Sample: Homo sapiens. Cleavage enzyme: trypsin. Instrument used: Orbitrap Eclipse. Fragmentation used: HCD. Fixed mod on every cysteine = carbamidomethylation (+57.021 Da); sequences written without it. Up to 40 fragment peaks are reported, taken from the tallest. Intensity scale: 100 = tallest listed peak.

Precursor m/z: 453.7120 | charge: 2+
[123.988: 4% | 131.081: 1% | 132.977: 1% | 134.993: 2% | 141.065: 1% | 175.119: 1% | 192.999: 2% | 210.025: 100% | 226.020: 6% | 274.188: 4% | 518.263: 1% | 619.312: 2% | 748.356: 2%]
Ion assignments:
| m/z | ion |
|---|---|
| 175.119 | y1 +R |
| 274.188 | y2 +V |
| 518.263 | y4 +ED |
| 619.312 | y5 +T |
| 748.356 | y6 +E |
| 141.065 | b2-18 |
| 131.081 | a2 |
Leading candidate: GTETEDVR
ID confidence: 90%
Formula: C35H59N11O17; Monoisotopic mass: 905.4090 Da; Mass error: +0.4 ppm; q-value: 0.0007; Organism: Homo sapiens; Neutral mass: 905.409 Da; Residues whose order the peaks leave open: G1-T2, E5-D6